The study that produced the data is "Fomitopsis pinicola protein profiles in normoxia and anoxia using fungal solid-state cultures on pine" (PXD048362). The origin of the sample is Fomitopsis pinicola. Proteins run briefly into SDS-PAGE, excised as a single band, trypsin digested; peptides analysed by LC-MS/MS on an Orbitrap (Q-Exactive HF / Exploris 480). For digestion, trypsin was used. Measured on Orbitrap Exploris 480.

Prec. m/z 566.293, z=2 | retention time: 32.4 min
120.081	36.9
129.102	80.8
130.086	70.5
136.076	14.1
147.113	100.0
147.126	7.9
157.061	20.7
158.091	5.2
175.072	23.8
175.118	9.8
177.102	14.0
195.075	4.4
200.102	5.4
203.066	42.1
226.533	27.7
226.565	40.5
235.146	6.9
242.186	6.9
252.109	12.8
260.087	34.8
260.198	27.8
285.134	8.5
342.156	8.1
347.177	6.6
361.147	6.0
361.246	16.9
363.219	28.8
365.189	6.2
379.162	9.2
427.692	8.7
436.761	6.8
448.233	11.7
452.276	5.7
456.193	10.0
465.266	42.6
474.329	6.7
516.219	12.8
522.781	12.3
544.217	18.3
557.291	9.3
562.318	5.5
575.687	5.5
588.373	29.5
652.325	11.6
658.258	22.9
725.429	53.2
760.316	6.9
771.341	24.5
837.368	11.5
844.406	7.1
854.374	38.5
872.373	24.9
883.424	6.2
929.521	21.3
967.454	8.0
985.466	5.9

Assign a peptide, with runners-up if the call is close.
SDGFHNLTLK
Est. probability: 0.99
Also possible: none found

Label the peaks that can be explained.
147.113 [y1], 260.198 [y2], 361.246 [y3], 474.329 [y4], 588.373 [y5], 725.429 [y6], 363.219 [y6²⁺], 436.761 [y7²⁺], 929.521 [y8], 465.266 [y8²⁺], 522.781 [y9²⁺], 203.066 [b2], 260.087 [b3], 544.217 [b5], 658.258 [b6], 771.341 [b7], 985.466 [b9], 129.102 [y1-H2O], 130.086 [y1-NH3], 242.186 [y2-H2O], 854.374 [b8-H2O], 427.692 [b8-H2O²⁺], 967.454 [b9-H2O], 175.072 [a2], 516.219 [a5], 557.291 [precursor-H2O²⁺], 252.109 [int HN], 285.134 [int FH], 342.156 [int GFH], 120.081 [imm. F]

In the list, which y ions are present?
y1, y2, y3, y4, y5, y6, y7, y8 and y9.

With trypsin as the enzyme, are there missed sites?
There are none.

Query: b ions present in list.
b2, b3, b5, b6, b7 and b9.